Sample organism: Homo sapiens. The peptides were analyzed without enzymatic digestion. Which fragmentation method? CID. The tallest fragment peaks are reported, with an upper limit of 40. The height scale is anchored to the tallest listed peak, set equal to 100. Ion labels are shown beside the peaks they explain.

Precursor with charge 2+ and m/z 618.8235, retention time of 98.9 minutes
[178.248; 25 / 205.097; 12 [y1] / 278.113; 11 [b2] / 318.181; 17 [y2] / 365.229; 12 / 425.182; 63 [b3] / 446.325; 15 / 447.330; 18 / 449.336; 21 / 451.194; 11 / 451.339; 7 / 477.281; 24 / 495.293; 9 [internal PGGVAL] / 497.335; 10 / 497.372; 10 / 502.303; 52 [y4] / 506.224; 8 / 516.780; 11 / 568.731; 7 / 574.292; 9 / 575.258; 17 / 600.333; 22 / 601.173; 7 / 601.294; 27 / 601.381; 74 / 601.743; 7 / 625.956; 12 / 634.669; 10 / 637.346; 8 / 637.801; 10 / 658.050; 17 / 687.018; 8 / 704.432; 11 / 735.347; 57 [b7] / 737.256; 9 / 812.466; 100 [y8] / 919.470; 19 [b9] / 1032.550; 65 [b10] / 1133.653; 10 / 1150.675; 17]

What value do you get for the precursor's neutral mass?
Neutral mass = 2 × (m/z − 1.00728) = 1235.632 Da.

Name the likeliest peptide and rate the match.
NYFPGGVALIW
Assignment confidence: confident

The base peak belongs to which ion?
m/z 812.466 is identified as y8, representing the last 8 residues (PGGVALIW), charge 1+.